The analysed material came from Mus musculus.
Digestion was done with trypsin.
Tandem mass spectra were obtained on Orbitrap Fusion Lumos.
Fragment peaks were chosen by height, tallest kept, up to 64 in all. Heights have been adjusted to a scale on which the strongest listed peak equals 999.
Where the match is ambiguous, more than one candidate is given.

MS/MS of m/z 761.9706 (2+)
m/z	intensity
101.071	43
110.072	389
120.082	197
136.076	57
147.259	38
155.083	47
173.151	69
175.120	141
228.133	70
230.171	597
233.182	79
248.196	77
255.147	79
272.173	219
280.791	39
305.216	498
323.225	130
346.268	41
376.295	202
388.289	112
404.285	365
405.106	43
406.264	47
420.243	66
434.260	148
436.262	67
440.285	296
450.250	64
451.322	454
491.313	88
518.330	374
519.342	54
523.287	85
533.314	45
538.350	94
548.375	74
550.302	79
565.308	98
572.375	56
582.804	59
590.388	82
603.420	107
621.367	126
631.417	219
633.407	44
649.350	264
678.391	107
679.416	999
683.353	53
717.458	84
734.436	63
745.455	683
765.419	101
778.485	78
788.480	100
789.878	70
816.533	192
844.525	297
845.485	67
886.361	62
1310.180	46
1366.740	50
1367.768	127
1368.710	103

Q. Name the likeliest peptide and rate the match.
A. [TMTpro]-VNINVPMK[TMTpro] (confidence 0.99)

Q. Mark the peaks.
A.
ion	m/z
y1+	451.322
y3+	679.416
y4+	778.485
b1+	404.285
b2+	518.330
b3+	631.417
b4+	745.455
b5+	844.525
a3+	603.420
a4+	717.458
a5+	816.533
tag ion	305.216